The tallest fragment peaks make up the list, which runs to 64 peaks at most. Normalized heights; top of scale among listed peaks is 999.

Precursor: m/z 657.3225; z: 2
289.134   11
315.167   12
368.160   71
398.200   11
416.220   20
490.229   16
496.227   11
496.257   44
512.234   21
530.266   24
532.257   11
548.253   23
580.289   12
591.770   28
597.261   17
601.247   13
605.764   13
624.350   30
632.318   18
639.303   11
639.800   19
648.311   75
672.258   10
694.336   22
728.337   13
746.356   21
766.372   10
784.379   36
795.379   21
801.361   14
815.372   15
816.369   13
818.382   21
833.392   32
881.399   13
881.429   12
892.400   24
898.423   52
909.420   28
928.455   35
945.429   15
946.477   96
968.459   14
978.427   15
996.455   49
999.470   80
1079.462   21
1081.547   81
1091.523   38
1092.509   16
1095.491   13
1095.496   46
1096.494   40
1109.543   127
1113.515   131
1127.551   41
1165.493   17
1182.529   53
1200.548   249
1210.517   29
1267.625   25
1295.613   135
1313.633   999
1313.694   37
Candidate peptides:
1. LSNTNC[+57.0215]KKYW, 0.99
Mods: carbamidomethylation on C6
Error: +5.4 ppm
Intensity explained: 74%
Backbone bonds with an ion: 9 of 9
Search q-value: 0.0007
Protein match: Chymotrypsinogen A (P00766)
Taxon: Bos taurus
Measured neutral mass: 1312.630 Da
Stretches of unproven order: none
Fragment annotation: y(2) +YW = 368.160, y(3) +K = 496.257, y(4) +K = 624.350, y(5) +C[+57.0215] = 784.379, y(6) +N = 898.423, y(7) +T = 999.470, y(8) +N = 1113.515, y(9) +S = 1200.548, b(3) +LSN = 315.167, b(7) = 818.382, b(8) +K = 946.477, b(9) +Y = 1109.543, y(6)-NH3 = 881.399, y(8)-H2O = 1095.496, y(8)-NH3 = 1096.494, y(8)-H2O++ = 548.253, y(9)-H2O = 1182.529, y(9)-H2O++ = 591.770, b(4)-H2O = 398.200, b(7)-NH3 = 801.361, b(9)-H2O = 1091.523, b(9)-NH3 = 1092.509, a(9) = 1081.547, parent-H2O++ = 648.311, parent = 1313.633, internal C[+57.0215]K = 289.134, internal C[+57.0215]KKY = 580.289

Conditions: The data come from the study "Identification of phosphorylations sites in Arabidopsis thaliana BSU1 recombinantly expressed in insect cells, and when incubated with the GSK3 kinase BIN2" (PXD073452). Sample from Arabidopsis thaliana. The study maps in vitro phosphorylation sites of the Arabidopsis phosphatase BSU1 (Kelch domain, phosphatase domain and full-length protein) expressed in baculovirus-infected insect cells. The proteins were analysed alone (control) or after incubation with the GSK3 kinase BIN2 expressed in E. coli, with ATP and MgCl2. Proteins were cut into peptides with chymotrypsin.